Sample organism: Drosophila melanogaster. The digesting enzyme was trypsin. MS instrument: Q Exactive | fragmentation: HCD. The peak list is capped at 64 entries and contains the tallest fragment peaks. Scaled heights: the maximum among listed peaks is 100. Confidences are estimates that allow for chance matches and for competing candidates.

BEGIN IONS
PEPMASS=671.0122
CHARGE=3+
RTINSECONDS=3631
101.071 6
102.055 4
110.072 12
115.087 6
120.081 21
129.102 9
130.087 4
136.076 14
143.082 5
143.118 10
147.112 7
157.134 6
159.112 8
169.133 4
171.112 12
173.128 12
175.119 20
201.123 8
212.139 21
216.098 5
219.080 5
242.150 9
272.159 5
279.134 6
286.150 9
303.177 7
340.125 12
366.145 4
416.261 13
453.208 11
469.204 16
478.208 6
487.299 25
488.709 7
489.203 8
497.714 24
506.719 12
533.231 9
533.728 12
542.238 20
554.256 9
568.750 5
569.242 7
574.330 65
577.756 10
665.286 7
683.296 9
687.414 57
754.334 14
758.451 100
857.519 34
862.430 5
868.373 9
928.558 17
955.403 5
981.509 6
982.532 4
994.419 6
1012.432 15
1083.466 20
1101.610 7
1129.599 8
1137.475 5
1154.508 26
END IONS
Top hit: DSHLTEANSGAAVALSAIQR [99%]
Mods: none
Elemental formula: C83H139N27O31
Error: +0.9 ppm
Matched intensity: 82%
Cleavages seen: 17 of 19
Measured neutral mass: 2010.015 Da
Residues whose order the peaks leave open: D1-H3
Fragment matches: 175.119 is y_1 +R, 303.177 is y_2 +Q, 416.261 is y_3 +I, 487.299 is y_4 +A, 574.330 is y_5 +S, 687.414 is y_6 +L, 758.451 is y_7 +A, 857.519 is y_8 +V, 928.558 is y_9 +A, 340.125 is b_3 +DSH, 453.208 is b_4 +L, 554.256 is b_5 +T, 683.296 is b_6 +E, 754.334 is b_7 +A, 868.373 is b_8 +N, 955.403 is b_9 +S, 478.208 is b_9(2+), 1012.432 is b_10 +G, 506.719 is b_10(2+), 1083.466 is b_11 +A, 542.238 is b_11(2+), 1154.508 is b_12 +A, 577.756 is b_12(2+), 286.150 is y_2-NH3, 665.286 is b_6-H2O, 469.204 is b_9-H2O(2+), 994.419 is b_10-H2O, 497.714 is b_10-H2O(2+), 533.231 is b_11-H2O(2+), 533.728 is b_11-NH3(2+), 1137.475 is b_12-NH3, 568.750 is b_12-H2O(2+), 569.242 is b_12-NH3(2+), 115.087 is int. AA-CO, 143.082 is int. AA, 143.118 is int. AV-CO, 171.112 is int. AV, 173.128 is int. LS-CO, 201.123 is int. LS, 216.098 is int. SGA, 242.150 is int. IQ, 272.159 is int. ALS, 101.071 is immonium Q, 102.055 is immonium E, 110.072 is immonium H